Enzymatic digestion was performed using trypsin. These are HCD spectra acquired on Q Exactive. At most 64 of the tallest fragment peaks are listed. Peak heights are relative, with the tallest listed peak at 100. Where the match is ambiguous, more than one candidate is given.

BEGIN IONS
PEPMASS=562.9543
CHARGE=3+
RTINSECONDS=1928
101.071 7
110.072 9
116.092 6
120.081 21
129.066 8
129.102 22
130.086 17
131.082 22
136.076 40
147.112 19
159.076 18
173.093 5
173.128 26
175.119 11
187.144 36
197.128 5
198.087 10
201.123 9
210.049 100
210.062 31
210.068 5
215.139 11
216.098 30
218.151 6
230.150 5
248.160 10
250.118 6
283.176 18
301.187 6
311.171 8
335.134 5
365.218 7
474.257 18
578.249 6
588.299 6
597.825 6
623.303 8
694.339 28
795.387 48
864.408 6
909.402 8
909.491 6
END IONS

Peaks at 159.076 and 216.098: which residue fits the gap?
Gap of 57.022 observed, consistent with residue mass 57.021 for glycine (G).

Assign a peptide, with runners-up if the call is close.
ASGNYATLIAHNPETK (prob. 0.99)

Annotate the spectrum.
- 147.11: y1
- 248.16: y2
- 474.26: y4
- 588.30: y5
- 597.83: y11^2
- 159.08: b2
- 216.10: b3
- 129.10: y1-18
- 130.09: y1-17
- 230.15: y2-18
- 198.09: b3-18
- 131.08: a2
- 335.13: internal GNY
- 110.07: imm. H
- 136.08: imm. Y